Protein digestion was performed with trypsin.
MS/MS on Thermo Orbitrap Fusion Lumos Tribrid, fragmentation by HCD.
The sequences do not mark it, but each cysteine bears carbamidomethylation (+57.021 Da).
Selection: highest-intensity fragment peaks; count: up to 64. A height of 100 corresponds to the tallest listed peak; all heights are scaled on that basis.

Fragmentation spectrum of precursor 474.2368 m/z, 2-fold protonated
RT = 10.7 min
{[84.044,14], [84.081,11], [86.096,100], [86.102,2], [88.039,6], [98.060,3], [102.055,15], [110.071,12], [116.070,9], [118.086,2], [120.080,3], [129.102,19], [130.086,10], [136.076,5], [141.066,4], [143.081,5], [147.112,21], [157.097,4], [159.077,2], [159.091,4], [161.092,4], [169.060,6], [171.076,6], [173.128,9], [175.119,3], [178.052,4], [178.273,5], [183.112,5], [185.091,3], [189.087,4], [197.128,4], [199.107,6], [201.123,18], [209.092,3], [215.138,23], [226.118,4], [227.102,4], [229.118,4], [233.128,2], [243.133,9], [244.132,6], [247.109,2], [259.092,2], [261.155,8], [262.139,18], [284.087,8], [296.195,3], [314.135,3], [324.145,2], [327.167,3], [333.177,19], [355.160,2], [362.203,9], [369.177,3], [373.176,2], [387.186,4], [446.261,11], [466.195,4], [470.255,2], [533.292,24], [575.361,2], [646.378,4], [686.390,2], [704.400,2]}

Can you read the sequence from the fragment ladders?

At charge 2+, a precursor m/z of 474.2368 gives a neutral mass of 946.459 Da.

y ions: C-terminus first, starting mass water plus a proton (19.018):
y1 147.112: +128.094 = K
y2 262.139: +115.027 = D
y3 333.177: +71.038 = A
y4 446.261: +113.084 = L/I
y5 533.292: +87.031 = S
y6 646.378: +113.086 = L/I
Gap between the last y ion and the whole peptide (MH+): 301.09 = a mass that would fit D + W

These steps get as far as <301.09>LSLADK, leaving the gaps open. L = Leu or Ile.

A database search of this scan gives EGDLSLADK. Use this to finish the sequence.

301.09 Da is EGD, whose residues add up to 301.091.
Its calculated mass is 946.461 Da, and the precursor gives 946.459.

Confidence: confident
Matched peaks:
147.112: y1
262.139: y2
333.177: y3
446.261: y4
533.292: y5
646.378: y6
129.102: y1-H2O
130.086: y1-NH3
244.132: y2-H2O
169.060: b2-H2O
284.087: b3-H2O
102.055: a1
159.077: a2
173.128: internal LS-CO
183.112: internal LS-H2O
201.123: internal LS
229.118: internal DL
387.186: internal SLAD
84.044: Imm-E-H2O
84.081: Imm-K-NH3
86.096: Imm-L/I
88.039: Imm-D